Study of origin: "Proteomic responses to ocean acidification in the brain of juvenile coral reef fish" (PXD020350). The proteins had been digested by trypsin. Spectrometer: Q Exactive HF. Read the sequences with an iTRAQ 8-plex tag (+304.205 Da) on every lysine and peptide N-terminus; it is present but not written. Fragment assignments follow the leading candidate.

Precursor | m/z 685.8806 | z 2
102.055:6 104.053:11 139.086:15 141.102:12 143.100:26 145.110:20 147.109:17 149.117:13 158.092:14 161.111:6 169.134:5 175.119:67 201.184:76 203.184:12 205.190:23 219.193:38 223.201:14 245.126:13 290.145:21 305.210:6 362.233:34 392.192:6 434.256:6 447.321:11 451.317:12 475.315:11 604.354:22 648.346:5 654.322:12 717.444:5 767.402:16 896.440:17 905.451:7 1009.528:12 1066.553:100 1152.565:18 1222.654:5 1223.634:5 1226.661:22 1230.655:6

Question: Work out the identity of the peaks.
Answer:
102.055 immonium E
158.092 y1-NH3+
175.119 y1+
245.126 y2-NH3+
305.210 intact tag
362.233 b1+
392.192 y3-NH3+
447.321 a2+
475.315 b2+
604.354 b3+
654.322 y6+
717.444 b4+
767.402 y7+
896.440 y8+
1009.528 y9+

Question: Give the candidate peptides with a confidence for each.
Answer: {"GLEISGTFSR": "99%"}

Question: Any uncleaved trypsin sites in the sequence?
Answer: Zero missed sites.